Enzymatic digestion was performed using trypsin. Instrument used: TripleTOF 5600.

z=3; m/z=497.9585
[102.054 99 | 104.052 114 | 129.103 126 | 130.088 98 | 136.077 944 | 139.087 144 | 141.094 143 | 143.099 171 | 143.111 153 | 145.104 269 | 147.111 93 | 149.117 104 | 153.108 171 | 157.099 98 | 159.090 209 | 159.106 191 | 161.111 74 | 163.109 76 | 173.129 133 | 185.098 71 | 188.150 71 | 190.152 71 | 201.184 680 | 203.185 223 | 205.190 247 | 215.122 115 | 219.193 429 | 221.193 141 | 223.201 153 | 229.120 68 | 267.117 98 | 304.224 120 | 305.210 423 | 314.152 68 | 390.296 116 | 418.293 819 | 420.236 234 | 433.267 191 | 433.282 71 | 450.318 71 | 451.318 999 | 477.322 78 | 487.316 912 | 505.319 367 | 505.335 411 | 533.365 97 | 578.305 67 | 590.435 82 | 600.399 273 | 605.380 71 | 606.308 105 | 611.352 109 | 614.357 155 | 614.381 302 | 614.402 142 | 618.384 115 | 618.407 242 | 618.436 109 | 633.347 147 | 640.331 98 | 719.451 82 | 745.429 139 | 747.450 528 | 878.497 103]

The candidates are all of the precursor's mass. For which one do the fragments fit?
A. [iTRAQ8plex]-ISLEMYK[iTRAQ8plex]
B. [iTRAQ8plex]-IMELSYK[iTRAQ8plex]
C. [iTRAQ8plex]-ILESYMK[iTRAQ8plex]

Option A, [iTRAQ8plex]-ISLEMYK[iTRAQ8plex]. How many b and y ions match? 8 for A, 4 for B and 4 for C.

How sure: high, 99%
Peak labels:
mz,ion
102.054,imm. E
104.052,imm. M
136.077,imm. Y
305.210,tag ion
390.296,a1
418.293,b1
451.318,y1
487.316,b2-H2O
505.335,b2
600.399,b3-H2O
614.381,y2
618.407,b3
745.429,y3
747.450,b4
878.497,b5